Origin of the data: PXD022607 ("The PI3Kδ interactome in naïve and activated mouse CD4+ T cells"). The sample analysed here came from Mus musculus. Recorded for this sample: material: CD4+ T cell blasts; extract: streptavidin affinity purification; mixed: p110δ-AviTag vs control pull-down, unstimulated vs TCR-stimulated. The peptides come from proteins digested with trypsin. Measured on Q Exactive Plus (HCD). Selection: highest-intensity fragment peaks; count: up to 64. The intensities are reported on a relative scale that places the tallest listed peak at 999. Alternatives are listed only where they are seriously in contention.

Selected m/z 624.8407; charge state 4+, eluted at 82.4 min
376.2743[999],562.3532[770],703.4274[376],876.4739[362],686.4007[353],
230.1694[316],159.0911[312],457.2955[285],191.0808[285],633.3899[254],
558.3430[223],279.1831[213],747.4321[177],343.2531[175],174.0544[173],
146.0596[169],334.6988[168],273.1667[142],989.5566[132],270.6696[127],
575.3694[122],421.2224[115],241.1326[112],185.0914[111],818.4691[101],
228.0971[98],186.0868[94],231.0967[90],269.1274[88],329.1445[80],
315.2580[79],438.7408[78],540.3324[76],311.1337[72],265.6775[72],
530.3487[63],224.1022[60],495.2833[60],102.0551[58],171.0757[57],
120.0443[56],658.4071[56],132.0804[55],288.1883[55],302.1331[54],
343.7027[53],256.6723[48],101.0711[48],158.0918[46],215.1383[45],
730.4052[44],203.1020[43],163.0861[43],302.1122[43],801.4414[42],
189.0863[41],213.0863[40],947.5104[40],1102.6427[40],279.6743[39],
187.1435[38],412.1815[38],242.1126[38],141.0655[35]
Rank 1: [TMT6plex]-INTQW[Trp->Kynurenin]LLTSGTTEANAWK[TMT6plex]
Reliability: 0.90
Next best: nothing close
PTMs: a TMT 6/10/11-plex tag on the N-terminus, oxidation to kynurenine on W5 and a TMT 6/10/11-plex tag on K18; Chemical formula: C106[13C]8H180N26[15N]2O34; Calculated mass: 2495.3426 Da; Error: -3.6 ppm; Protein match: Streptavidin (P22629); Protein's organism: Streptomyces avidinii; Precursor neutral mass: 2495.334 Da; Stretches of unproven order: T8-T12
Labelled peaks: y1 (376.2743), y2 (562.3532), y3 (633.3899), y4 (747.4321), y5 (818.4691), y6 (947.5104), b1 (343.2531), b2 (457.2955), b3 (558.3430), b4 (686.4007), b5 (876.4739), b6 (989.5566), b7 (1102.6427), y2-NH3^2+ (273.1667), y4-NH3 (730.4052), y5-NH3 (801.4414), b3-H2O (540.3324), a1 (315.2580), a3 (530.3487), a4 (658.4071), internal-AN-CO (158.0918), internal-TS-H2O (171.0757), internal-TT-H2O (185.0914), internal-AN (186.0868), internal-LT-CO (187.1435), internal-TS (189.0863), internal-TT (203.1020), internal-TE-H2O (213.0863), internal-LT (215.1383), internal-TE (231.0967), internal-TEA (302.1331), imm Q (101.0711), imm E (102.0551), imm W (159.0911), tag ion (230.1694)